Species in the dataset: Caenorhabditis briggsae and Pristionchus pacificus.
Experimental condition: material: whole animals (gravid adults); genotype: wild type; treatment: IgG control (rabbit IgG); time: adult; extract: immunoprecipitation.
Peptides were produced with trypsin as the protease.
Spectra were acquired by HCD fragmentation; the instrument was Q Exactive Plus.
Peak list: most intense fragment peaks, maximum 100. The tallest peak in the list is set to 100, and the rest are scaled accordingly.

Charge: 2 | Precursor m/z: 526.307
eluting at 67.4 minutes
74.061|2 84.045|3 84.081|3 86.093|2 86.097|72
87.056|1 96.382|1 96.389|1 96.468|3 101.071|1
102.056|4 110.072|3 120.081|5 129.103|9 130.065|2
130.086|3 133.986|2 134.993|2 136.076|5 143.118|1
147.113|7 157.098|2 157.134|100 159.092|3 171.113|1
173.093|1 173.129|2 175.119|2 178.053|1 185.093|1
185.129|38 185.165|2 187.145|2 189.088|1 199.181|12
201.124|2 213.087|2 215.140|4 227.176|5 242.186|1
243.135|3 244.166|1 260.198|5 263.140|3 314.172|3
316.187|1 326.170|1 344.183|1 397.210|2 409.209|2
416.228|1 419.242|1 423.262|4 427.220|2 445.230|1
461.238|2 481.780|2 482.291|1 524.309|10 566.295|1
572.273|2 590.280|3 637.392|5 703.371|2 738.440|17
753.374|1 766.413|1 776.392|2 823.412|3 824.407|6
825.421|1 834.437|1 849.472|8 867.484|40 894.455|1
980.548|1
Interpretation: AIETITYLK, probability 99%
Mods: none
Calculated monoisotopic mass: 1050.5961 Da
Share of listed intensity explained: 78%
Species: Pristionchus pacificus
Order not shown by the fragments: A1-I2
Peak annotations:
immonium T: 74.061
immonium E-18: 84.045
immonium K-17: 84.081
immonium L/I: 86.097
immonium E: 102.056
y1-18: 129.103
y1-17: 130.086
immonium Y: 136.076
y1: 147.113
a2: 157.134
b2: 185.129
internal TI-28: 187.145
internal TI: 215.140
y2-18: 242.186
internal IE: 243.135
y2: 260.198
b3: 314.172
internal TIT: 316.187
internal IET-18: 326.170
internal IET: 344.183
b4-18: 397.210
y3: 423.262
internal ETIT: 445.230
y8-18^2+: 481.780
y4: 524.309
y5: 637.392
y6: 738.440
y7-18: 849.472
y7: 867.484